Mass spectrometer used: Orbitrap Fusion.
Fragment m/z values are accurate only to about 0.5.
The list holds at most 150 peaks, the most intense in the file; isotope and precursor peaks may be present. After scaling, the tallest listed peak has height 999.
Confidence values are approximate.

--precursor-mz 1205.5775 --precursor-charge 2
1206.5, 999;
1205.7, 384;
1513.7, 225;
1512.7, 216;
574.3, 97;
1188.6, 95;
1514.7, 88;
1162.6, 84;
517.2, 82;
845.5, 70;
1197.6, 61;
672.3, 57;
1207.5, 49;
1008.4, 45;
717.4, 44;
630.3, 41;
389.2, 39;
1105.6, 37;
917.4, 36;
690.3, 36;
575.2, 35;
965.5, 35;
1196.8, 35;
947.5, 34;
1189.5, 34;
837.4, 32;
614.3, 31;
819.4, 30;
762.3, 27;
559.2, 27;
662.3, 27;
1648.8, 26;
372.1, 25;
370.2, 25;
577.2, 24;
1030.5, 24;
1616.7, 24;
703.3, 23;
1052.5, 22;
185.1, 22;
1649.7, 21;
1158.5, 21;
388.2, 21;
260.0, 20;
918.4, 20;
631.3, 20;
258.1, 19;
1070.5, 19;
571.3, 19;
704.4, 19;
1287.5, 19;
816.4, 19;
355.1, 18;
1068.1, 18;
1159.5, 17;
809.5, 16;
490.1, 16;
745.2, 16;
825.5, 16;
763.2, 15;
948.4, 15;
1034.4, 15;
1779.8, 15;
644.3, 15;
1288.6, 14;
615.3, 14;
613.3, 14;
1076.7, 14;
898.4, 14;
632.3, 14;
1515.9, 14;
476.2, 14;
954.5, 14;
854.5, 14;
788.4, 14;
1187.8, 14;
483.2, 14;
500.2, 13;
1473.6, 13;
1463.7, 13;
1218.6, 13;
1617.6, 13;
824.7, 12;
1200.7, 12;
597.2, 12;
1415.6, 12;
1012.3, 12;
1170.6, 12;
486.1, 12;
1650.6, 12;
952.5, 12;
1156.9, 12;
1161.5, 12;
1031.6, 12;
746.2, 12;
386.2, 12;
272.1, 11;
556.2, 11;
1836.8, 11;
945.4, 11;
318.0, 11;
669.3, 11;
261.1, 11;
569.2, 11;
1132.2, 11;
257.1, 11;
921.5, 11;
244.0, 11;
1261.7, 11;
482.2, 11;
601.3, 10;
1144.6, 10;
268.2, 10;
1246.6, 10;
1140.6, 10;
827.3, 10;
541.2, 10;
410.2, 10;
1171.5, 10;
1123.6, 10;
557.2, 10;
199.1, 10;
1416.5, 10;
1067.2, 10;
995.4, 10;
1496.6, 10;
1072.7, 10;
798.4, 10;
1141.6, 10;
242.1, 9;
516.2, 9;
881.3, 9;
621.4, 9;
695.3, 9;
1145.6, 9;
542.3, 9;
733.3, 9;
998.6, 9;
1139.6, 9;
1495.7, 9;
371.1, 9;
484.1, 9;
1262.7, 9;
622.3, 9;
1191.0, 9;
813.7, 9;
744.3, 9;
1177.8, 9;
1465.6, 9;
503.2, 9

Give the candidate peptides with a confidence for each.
{"MQQENMK(+8.01)PQEQLTLEPYER(+10.01)": 0.99}

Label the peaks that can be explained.
y1 185.1; b2-H2O 242.1; b2 260.0; b3-H2O 370.2; b3 388.2; b4-NH3 500.2; b4 517.2; y4-H2O 556.2; y4 574.3; y4 M+1 575.2; b5-H2O 613.3; b5-NH3 614.3; b5-NH3 M+1 615.3; y5 703.3; b6-H2O 744.3; b6-NH3 745.2; b6 762.3; b6 M+1 763.2; y6-H2O 798.4; y6 816.4; b14-H2O++ 845.5; b7-NH3 881.3; b7 898.4; y7 917.4; y7 M+1 918.4; y15++ 947.5; b8 995.4; y8 1030.5; y8 M+1 1031.6; b9-H2O 1105.6; b9 1123.6; y9 1158.5; y9 M+1 1159.5; parent-H2O++ 1196.8; y10 1287.5; y10 M+1 1288.6; y11 1415.6; y11 M+1 1416.5; y12-NH3 1495.7; y12-NH3 M+1 1496.6; y12 1512.7; y12 M+1 1513.7; y13 1648.8; y13 M+1 1649.7; y14 1779.8; b15 1836.8